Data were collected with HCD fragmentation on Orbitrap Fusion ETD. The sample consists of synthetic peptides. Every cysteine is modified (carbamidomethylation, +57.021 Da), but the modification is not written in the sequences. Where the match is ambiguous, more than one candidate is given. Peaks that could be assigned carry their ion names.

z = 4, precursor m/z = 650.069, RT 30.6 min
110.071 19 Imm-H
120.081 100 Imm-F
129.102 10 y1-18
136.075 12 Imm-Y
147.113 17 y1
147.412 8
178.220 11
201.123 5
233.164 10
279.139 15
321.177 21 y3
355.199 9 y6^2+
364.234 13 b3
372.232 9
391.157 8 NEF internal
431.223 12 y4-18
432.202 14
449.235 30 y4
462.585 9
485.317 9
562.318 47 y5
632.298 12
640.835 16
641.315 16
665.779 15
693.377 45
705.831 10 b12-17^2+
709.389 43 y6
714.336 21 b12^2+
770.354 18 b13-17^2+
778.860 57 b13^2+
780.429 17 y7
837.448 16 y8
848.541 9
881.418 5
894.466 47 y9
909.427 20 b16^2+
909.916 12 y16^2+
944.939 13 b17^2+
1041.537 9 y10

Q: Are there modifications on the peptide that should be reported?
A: No, none.

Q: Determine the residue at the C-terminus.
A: It is lysine (K).

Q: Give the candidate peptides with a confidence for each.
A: IIHTGEKPYNCNEFGGAFIQSSK
Certainty: very strong, 99%

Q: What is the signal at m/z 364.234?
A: mz=364.234; ion=b3; description=the first 3 residues (IIH), charge 1+

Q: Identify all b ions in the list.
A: b3, b12, b13, b16 and b17.

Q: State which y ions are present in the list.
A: y1, y3, y4, y5, y6, y7, y8, y9, y10 and y16.